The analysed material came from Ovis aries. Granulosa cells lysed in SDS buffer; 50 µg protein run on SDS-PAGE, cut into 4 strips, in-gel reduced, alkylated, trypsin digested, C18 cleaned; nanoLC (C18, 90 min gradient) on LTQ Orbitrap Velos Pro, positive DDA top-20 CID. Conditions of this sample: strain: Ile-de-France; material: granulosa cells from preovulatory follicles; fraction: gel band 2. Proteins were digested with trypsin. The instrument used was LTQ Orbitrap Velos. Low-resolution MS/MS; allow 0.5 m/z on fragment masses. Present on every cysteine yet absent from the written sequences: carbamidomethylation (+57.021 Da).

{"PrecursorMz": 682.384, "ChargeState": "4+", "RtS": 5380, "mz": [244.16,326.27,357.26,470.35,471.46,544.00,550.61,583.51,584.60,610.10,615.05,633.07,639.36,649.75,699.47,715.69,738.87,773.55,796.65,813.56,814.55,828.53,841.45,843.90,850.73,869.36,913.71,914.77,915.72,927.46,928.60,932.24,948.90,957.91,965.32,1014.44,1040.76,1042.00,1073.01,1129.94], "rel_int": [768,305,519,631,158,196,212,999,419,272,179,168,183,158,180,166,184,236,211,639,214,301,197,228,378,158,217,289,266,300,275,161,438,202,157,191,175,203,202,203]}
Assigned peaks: 244.16 y2 +PK, 357.26 y3 +L, 470.35 y4 +I, 583.51 y5 +L, 813.56 y7 +MV, 843.90 y15^2+, 965.32 y17^2+ +EL, 927.46 b9, 850.73 b16^2+, 957.91 b18^2+ +IT, 1073.01 b20^2+ +MV, 841.45 b16-H2O^2+, 471.46 y4 isotope, 584.60 y5 isotope, 814.55 y7 isotope
Peptide candidates:
- VAEGTQVLELPFKGDDITMVLILPK, fairly high
Modifications: none | Formula: C125H208N28O37S | Bonds covered: 9 of 24 | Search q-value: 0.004